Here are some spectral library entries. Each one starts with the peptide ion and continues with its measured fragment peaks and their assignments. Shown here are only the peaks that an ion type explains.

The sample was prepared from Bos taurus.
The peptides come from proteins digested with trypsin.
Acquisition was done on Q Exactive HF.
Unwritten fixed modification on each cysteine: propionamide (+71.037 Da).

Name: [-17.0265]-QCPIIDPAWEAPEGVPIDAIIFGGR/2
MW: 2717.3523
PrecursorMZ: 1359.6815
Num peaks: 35
211.14 9 int. PI
232.14 5 y2
284.13 7 int. DPA
286.09 5 b2
289.16 18 y3
316.13 7 int. WE
324.23 6 int. PII
355.17 6 int. PAW
383.14 8 b3
387.17 9 int. AWE
397.21 4 int. IDPA
436.23 20 y4
439.26 39 int. PIID
468.23 18 a4
484.22 25 int. PAWE
496.22 40 b4
549.32 16 y5
555.25 21 int. PAWEA
581.31 6 a5
609.31 24 b5
662.40 4 y6
724.33 10 b6
733.43 30 y7
821.39 6 b7
848.47 7 y8
892.42 5 b8
1058.60 94 y10
1207.55 4 b10
1214.69 13 y12
1343.73 5 y13
1440.78 100 y14
1511.82 44 y15
1640.87 25 y16
1995.03 22 y19
2110.05 9 y20
Reliability: confident, 99%

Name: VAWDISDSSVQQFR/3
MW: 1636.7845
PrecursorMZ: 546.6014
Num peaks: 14
120.08 79 immonium F
143.12 58 a2
159.09 33 immonium W
171.11 48 b2
173.13 32 int. IS-CO
175.12 50 y1
201.12 54 int. IS
203.06 21 int. SD
322.19 22 y2
450.24 39 y3
472.22 43 b4
578.30 100 y4
677.37 30 y5
764.39 20 y6
Reliability: confident, 99%

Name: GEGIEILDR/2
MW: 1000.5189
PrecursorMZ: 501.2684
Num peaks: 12
84.04 9 immonium E-H2O
86.10 100 immonium L/I
88.04 7 immonium D
102.06 8 immonium E
159.08 7 a2
175.12 17 y1
187.07 5 b2
244.09 4 b3
290.14 4 y2
516.31 5 y4
645.35 6 y5
815.47 5 y7
Reliability: confident, 99%

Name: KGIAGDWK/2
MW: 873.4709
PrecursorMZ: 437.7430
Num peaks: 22
84.08 100 immonium K-NH3
86.10 73 immonium L/I
101.11 6 a1
129.10 68 y1-H2O
130.09 9 y1-NH3
147.11 21 y1
159.09 13 immonium W
169.10 6 b2-NH3
171.11 3 int. GI
186.12 3 b2
244.09 3 int. AGD
271.21 3 a3
299.21 5 b3
316.16 13 y2-NH3
333.19 55 y2
429.23 12 precursor-NH3(2+)
505.24 4 y4
525.27 7 b6-NH3
542.29 34 b6
576.27 11 y5
689.36 4 y6
746.38 21 y7
Reliability: confident, 99%